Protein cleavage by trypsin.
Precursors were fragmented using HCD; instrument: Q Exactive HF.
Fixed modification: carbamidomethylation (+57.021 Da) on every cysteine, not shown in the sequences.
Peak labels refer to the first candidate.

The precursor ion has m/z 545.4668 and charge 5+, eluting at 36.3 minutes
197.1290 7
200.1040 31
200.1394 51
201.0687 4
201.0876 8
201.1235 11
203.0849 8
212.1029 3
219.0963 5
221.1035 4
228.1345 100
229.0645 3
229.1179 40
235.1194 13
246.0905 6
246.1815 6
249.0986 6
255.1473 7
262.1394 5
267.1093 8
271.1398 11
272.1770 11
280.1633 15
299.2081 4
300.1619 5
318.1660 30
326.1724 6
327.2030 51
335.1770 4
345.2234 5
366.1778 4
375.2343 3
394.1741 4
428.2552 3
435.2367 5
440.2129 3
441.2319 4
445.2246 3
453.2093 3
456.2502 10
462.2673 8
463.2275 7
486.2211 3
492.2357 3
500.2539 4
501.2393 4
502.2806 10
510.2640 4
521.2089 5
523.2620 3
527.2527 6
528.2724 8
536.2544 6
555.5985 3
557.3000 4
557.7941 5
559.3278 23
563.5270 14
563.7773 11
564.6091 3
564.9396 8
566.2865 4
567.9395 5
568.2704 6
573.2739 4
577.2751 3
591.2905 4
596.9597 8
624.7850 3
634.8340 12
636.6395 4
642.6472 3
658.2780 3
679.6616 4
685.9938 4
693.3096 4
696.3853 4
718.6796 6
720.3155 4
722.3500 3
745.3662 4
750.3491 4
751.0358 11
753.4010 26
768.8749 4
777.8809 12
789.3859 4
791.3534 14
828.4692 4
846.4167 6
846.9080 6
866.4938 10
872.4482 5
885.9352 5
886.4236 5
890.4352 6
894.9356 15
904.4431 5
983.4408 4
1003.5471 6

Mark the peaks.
{"a3": 200.1394, "b3": 228.1345, "y5++": 280.1633, "int. PVE": 326.1724, "int. VEH": 366.1778, "y3": 375.2343, "int. NPVE": 440.2129, "y4": 462.2673, "int. PVEH": 463.2275, "y9++": 502.2806, "int. PHGGGN[Deamidated]": 521.2089, "y10-H2O++": 557.3000, "y10-NH3++": 557.7941, "y5": 559.3278, "y16+++": 564.6091, "y17+++": 596.9597, "y11++": 634.8340, "y18+++": 642.6472, "y6": 696.3853, "y20+++": 718.6796, "y21+++": 751.0358, "y7": 753.4010, "y15-H2O++": 768.8749, "y15++": 777.8809, "y16++": 846.4167, "y8": 866.4938, "y17-H2O++": 885.9352, "y17-NH3++": 886.4236, "y17++": 894.9356, "y9": 1003.5471}

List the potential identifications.
GVAMNPVEHPHGGGN[Deamidated]HQHIGHPSTVR
Confidence: 0.90

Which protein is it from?
Large ribosomal subunit protein uL2 (rpl-8, Q9XVF7, Caenorhabditis elegans), residues 201 to 226.